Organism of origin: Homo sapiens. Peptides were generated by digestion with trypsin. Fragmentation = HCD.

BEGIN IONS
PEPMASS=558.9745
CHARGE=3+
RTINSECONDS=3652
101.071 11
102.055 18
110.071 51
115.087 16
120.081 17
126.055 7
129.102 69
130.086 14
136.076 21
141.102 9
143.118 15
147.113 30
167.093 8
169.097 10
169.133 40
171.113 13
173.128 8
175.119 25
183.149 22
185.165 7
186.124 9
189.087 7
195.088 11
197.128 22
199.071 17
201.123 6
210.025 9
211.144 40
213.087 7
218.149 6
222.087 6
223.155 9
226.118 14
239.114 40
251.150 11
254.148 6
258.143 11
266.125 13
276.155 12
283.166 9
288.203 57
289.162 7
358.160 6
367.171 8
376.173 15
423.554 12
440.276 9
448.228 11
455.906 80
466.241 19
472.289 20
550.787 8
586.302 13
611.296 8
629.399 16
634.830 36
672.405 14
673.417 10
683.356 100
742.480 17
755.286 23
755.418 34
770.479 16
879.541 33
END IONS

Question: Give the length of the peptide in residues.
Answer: It has 15 residues.

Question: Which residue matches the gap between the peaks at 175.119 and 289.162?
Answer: Observed difference: 114.043. Matching residue: asparagine (N). Residue mass: 114.043.

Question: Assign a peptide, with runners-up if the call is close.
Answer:
- IPVPPAC[+57.0215]GKPQQLNR: 99%

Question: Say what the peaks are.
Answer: 175.119 y(1); 289.162 y(2); 755.418 y(6); 550.787 y(9)++; 586.302 y(10)++; 634.830 y(11)++; 683.356 y(12)++; 455.906 y(12)+++; 211.144 b(2); 183.149 a(2); 611.296 int(PPAC[+57.0215]GK); 101.071 Imm-Q